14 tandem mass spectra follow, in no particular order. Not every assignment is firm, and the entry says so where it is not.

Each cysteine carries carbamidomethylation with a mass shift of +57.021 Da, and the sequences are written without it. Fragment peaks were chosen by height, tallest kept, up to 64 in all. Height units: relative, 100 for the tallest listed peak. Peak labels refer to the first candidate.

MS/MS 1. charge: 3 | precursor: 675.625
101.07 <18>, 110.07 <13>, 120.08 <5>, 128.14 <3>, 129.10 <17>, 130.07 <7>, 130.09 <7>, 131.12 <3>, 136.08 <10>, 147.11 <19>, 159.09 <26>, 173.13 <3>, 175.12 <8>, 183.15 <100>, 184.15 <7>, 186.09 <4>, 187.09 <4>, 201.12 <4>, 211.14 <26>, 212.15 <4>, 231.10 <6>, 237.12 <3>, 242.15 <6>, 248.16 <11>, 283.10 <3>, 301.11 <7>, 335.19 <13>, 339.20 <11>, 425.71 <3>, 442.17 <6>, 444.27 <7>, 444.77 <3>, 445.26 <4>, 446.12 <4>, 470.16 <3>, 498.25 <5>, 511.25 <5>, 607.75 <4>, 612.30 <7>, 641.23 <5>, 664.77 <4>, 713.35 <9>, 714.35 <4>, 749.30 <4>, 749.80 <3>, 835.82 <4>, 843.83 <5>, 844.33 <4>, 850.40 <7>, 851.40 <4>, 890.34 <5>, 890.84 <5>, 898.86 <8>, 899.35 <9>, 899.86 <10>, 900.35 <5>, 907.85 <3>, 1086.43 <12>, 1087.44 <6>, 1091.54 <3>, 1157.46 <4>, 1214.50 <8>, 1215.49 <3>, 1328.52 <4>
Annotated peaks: nothing assigned
Leading candidate: not identified

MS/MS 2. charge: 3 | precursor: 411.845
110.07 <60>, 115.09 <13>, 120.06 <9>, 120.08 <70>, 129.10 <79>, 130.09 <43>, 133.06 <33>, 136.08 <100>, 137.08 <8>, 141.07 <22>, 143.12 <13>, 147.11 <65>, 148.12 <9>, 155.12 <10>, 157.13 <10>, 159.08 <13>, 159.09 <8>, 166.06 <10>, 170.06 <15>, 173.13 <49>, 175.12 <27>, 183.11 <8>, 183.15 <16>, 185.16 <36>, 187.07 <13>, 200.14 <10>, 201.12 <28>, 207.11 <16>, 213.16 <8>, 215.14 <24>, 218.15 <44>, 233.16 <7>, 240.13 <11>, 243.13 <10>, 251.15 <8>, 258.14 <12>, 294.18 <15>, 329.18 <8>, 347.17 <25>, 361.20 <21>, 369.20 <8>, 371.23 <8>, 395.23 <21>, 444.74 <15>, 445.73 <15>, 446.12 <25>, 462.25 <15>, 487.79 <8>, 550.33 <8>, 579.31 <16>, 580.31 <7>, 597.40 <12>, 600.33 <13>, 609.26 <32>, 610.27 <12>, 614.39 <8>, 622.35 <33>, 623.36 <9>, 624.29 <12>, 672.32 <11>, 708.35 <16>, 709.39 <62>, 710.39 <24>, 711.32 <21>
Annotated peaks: nothing assigned
Leading candidate: no confident match

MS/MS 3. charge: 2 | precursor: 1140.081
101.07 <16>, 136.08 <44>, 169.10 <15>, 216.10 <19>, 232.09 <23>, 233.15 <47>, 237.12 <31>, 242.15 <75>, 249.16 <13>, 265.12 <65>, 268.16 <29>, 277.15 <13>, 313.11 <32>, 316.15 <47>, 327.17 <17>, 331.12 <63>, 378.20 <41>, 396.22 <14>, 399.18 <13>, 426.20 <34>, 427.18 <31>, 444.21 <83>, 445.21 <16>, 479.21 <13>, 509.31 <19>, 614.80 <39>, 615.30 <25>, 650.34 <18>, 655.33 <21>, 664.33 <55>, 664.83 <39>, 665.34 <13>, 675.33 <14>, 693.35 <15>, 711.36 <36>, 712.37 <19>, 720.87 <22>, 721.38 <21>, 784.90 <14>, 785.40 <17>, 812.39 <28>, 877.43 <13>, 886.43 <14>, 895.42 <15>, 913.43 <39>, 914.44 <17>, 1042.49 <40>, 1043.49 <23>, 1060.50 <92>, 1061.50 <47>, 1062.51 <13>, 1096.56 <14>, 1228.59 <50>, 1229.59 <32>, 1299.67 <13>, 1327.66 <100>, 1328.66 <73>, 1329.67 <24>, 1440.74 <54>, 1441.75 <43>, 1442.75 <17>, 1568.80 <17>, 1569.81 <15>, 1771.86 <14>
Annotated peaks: nothing assigned
Leading candidate: unknown

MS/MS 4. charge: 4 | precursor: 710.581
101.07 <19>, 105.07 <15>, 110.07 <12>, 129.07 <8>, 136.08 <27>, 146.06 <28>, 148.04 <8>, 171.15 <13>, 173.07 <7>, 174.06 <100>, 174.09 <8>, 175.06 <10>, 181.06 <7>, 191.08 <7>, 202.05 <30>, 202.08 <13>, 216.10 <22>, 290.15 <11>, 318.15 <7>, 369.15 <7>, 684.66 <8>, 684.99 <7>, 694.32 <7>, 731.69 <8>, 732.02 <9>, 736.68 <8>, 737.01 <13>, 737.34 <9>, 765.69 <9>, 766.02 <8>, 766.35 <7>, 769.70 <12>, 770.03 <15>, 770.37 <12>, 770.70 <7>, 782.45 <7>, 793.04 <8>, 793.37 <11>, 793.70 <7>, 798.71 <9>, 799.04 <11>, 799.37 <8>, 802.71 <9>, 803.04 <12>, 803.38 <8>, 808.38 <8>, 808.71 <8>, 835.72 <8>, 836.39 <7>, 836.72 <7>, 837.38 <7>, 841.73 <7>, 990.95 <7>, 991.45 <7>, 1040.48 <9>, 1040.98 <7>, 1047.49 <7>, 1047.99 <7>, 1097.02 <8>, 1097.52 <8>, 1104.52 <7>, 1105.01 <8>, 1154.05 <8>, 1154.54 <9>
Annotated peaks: nothing assigned
Leading candidate: no reliable match

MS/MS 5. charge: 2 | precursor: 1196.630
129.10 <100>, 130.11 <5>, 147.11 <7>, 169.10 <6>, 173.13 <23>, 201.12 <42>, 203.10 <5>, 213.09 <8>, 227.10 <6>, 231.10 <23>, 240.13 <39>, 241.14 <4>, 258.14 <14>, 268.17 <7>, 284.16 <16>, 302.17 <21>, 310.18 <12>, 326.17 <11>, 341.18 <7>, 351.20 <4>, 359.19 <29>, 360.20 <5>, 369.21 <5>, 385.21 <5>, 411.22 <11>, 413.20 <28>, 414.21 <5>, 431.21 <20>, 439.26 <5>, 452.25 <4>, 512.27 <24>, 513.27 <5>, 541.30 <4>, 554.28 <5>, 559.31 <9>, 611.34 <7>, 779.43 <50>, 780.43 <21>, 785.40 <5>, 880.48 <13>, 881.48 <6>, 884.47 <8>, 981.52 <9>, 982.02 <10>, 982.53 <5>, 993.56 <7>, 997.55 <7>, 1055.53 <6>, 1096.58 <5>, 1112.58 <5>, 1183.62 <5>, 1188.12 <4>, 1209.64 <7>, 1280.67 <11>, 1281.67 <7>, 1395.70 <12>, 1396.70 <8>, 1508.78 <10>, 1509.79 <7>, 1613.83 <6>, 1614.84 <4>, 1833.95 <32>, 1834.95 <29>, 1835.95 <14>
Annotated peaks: nothing assigned
Leading candidate: not identified

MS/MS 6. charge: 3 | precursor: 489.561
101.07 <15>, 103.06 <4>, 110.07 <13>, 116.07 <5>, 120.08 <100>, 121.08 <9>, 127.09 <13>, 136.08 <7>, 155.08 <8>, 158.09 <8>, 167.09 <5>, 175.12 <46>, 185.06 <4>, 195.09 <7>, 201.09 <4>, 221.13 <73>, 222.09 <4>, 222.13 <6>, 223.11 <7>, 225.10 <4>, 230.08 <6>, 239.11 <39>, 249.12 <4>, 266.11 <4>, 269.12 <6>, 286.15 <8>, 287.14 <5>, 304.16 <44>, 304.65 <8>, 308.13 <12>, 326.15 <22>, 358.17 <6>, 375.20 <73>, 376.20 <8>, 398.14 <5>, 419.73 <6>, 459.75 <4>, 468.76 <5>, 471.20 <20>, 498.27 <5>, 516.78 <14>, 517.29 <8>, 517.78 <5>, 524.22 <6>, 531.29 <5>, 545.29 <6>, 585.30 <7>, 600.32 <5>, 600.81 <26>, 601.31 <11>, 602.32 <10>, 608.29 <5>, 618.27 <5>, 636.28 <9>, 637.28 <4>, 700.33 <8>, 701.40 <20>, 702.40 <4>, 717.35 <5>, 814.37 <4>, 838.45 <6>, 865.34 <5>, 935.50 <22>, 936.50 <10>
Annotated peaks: [(375.20, "y3"), (175.12, "y1"), (600.81, "y11-98^2"), (935.50, "y8-98"), (516.78, "y9-98^2"), (308.13, "b7-98^2"), (601.31, "y10^2"), (158.09, "y1-17"), (376.20, "y3 M+1"), (419.73, "y7-98^2"), (358.17, "y3-17"), (838.45, "y7-98"), (531.29, "b6")]
Leading candidate: APPAPPT(+79.97)RS(+79.97)GLSR
Confidence: likely, 75%
Close rivals: APPAPPT(+79.97)RSGLS(+79.97)R - unlikely, 10%; APPAPPTRS(+79.97)GLS(+79.97)R - unlikely, 10%
The site of the modification is ambiguous.

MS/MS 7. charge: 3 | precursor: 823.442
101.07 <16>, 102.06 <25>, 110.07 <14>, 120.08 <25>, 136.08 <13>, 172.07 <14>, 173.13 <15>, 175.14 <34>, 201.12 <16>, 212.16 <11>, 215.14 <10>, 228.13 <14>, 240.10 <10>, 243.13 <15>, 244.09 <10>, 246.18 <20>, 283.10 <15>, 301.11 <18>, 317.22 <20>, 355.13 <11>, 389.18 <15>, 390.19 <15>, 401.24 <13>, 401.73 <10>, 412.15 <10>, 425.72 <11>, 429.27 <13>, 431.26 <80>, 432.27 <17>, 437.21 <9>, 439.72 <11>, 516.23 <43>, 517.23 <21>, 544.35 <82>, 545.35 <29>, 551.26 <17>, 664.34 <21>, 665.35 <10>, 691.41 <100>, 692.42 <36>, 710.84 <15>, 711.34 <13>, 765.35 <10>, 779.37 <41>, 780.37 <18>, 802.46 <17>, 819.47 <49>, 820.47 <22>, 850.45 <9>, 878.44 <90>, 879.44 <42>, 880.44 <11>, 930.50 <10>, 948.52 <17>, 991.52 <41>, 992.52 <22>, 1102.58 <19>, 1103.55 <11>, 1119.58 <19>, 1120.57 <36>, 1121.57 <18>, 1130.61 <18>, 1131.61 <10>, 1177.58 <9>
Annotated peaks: nothing assigned
Leading candidate: unassigned

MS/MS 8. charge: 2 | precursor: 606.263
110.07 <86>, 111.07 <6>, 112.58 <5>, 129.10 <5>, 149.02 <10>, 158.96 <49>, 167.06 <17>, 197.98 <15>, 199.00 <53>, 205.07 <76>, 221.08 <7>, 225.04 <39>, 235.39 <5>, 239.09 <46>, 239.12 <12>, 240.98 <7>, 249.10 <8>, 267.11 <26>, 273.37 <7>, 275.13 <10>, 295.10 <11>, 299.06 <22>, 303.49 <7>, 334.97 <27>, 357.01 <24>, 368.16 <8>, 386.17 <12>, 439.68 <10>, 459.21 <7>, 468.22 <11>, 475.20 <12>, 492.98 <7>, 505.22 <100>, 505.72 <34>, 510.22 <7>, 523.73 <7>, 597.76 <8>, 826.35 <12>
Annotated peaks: nothing assigned
Leading candidate: no confident match

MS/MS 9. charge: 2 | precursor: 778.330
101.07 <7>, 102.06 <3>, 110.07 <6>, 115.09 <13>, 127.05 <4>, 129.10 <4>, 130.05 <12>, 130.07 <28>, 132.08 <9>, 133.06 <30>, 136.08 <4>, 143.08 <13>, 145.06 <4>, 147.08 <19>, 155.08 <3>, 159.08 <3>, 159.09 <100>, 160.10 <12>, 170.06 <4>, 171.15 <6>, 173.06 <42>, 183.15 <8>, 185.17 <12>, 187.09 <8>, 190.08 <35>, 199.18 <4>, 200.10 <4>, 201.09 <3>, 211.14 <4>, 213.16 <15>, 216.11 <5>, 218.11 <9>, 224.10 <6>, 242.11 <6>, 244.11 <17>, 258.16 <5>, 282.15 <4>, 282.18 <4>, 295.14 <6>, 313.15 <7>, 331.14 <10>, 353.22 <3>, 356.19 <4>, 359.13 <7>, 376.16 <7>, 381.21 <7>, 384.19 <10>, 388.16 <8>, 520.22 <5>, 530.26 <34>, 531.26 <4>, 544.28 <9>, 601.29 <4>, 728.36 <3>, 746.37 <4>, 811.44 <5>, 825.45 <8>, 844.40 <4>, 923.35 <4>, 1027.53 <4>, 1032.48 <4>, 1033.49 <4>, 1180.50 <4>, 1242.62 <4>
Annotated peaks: nothing assigned
Leading candidate: unknown

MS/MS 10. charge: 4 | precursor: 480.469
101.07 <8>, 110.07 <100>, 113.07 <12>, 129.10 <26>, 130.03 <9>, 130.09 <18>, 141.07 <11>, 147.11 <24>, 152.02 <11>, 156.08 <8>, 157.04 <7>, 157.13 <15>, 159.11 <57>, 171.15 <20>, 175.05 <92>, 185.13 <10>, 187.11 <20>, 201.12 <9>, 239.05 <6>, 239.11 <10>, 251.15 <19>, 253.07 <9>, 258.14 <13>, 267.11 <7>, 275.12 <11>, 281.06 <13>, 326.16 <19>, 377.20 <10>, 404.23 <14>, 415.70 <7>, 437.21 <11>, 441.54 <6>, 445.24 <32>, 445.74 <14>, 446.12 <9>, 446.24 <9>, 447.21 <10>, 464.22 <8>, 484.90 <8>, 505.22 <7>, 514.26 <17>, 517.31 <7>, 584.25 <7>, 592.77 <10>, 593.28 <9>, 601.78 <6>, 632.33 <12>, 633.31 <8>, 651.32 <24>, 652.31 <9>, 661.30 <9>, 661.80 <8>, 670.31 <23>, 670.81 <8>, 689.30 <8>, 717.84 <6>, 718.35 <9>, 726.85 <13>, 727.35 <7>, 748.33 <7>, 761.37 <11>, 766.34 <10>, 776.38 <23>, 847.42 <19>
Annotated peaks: [(445.24, "b7^2"), (129.10, "y1-18"), (147.11, "y1"), (847.42, "y7"), (404.23, "y3"), (258.14, "y2-18"), (275.12, "b2-18"), (592.77, "y9^2"), (661.30, "y5"), (748.33, "b12-18^2")]
Leading candidate: YEPEDVRT(+79.97)DAEKQEK isolated at M+2
Confidence: probable, 90%
Close rivals: Y(+79.97)EPEDVRTDAEKQEK isolated at M+2 - unlikely, 5%
The site of the modification is ambiguous.
Calculated monoisotopic mass: 1915.8201 Da

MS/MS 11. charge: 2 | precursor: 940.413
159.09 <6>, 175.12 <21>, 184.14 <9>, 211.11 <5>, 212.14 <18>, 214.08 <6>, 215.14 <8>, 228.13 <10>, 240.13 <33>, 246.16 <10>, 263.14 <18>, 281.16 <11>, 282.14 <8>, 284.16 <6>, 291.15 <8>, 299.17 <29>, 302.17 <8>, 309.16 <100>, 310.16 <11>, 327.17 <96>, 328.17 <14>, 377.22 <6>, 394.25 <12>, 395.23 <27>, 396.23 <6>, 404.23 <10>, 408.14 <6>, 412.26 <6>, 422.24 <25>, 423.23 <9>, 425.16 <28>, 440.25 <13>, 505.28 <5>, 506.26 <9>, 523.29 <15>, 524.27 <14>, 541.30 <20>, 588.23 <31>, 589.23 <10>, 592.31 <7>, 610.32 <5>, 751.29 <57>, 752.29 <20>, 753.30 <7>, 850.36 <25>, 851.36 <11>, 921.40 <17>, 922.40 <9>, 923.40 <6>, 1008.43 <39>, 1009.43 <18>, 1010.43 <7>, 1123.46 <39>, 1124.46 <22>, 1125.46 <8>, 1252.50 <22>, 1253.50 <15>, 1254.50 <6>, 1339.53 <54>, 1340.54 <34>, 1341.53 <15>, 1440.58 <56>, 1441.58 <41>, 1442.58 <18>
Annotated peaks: nothing assigned
Leading candidate: not identified

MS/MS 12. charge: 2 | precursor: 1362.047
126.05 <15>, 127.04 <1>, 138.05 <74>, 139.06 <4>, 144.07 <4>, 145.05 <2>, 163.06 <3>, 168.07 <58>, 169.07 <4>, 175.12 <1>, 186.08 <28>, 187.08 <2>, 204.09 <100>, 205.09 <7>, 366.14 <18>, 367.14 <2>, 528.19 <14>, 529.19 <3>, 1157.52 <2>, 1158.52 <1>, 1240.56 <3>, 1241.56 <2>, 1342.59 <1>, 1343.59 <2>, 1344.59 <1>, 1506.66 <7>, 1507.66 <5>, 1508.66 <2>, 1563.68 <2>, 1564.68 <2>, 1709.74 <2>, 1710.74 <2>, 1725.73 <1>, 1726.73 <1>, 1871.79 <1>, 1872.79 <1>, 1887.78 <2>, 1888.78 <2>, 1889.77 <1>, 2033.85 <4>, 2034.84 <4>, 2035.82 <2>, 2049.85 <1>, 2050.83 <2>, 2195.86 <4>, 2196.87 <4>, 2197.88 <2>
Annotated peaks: nothing assigned
Leading candidate: unidentified

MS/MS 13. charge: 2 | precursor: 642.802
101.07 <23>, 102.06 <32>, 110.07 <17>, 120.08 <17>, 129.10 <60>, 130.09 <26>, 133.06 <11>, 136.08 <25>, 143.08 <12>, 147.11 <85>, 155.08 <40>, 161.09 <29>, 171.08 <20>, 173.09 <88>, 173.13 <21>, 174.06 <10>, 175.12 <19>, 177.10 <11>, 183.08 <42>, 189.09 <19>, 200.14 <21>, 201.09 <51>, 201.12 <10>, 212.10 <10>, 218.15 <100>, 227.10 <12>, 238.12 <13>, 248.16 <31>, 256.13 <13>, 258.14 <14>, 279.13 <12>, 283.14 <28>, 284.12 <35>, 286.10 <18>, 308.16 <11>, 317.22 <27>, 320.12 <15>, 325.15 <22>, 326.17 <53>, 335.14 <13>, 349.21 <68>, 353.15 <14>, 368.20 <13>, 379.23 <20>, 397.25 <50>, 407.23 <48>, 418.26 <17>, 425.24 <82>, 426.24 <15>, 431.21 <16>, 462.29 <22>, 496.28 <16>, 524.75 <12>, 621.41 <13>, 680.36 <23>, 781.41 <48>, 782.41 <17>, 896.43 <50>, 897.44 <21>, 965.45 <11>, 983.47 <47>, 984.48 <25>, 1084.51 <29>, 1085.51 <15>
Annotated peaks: nothing assigned
Leading candidate: unidentified

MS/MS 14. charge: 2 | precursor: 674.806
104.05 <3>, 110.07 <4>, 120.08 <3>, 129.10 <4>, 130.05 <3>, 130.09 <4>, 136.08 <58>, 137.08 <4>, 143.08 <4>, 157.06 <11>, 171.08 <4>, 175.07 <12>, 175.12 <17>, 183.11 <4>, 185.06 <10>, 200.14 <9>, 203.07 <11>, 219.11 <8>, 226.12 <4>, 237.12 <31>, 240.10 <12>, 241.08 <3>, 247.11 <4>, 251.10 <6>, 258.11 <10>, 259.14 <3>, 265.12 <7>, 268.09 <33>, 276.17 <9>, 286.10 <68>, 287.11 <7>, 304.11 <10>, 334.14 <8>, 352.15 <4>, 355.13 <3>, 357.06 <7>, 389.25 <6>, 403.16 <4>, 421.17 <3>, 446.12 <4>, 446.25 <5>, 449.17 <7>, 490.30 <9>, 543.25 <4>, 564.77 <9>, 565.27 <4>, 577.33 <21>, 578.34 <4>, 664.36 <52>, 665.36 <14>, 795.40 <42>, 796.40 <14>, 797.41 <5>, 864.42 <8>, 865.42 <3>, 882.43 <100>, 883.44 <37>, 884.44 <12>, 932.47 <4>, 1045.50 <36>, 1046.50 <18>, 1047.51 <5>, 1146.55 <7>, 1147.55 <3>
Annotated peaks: nothing assigned
Leading candidate: no reliable match

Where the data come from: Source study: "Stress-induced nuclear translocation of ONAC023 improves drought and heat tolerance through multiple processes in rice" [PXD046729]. Species of origin: Oryza sativa. Note that the instrument was LTQ Orbitrap Velos. The fragment scans are low resolution (about ±0.5 m/z).